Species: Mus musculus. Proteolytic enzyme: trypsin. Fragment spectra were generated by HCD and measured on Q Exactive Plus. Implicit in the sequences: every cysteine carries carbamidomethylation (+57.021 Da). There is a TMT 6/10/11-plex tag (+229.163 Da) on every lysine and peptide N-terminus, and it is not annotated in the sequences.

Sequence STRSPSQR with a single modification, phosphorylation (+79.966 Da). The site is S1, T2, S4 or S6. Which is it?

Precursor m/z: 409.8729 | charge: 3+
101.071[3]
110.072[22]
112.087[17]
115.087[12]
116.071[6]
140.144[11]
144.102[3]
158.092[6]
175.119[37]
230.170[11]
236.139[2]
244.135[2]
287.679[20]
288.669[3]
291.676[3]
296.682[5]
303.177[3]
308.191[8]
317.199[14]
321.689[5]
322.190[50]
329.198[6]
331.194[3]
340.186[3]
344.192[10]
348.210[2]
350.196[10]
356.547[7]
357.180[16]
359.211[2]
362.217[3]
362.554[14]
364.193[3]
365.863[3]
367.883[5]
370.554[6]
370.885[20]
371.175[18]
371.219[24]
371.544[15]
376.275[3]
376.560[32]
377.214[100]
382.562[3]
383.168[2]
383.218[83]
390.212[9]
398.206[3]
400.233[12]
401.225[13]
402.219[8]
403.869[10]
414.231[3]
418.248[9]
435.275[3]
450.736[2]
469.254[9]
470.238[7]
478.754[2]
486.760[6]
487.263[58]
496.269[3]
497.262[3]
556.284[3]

It sits on S4: STRS(+79.97)PSQR. b3 2+ at 287.679 and b2 at 418.248 can be matched with the modification on S4, but not with it on T2. Take b4 2+ at 371.175, y3 at 390.212 and y4 at 487.263: this evidence fits S4 and not S6. The fragment evidence, b3 2+ at 287.679, b1 at 317.199 and b2 at 418.248, agrees with S4 but not with S1.

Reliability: 0.99
Marked peaks: 101.071 -> immonium Q | 112.087 -> immonium R-NH3 | 158.092 -> y1-NH3 | 175.119 -> y1 | 230.170 -> intact tag | 244.135 -> y4 2+ | 287.679 -> b3 2+ | 303.177 -> y2 | 317.199 -> b1 | 322.190 -> b4-H3PO4 2+ | 371.175 -> b4 2+ | 377.214 -> p-H3PO4 3+ | 390.212 -> y3 | 400.233 -> b2-H2O | 403.869 -> p-H2O 3+ | 414.231 -> b6-H3PO4 2+ | 418.248 -> b2 | 469.254 -> y4-H2O | 470.238 -> y4-NH3 | 487.263 -> y4 | 556.284 -> y5-H3PO4